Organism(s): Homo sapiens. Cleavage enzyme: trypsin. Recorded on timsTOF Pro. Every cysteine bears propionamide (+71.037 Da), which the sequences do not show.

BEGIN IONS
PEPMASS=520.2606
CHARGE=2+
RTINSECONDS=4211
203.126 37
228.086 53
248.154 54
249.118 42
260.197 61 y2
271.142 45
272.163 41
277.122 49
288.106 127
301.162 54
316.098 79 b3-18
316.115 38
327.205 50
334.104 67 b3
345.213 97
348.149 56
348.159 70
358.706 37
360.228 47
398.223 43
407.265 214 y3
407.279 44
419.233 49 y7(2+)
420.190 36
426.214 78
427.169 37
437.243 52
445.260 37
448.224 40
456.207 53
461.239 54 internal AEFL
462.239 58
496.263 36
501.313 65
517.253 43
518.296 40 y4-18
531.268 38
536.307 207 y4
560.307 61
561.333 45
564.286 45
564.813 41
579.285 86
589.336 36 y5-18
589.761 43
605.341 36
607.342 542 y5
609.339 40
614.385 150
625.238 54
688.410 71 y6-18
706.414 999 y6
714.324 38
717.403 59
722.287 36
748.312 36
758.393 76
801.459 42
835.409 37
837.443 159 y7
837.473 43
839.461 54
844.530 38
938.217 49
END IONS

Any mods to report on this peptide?
No modifications to list.

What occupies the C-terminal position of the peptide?
Residue: lysine (K).

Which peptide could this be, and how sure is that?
{"DSMVAEFLK": "firm"}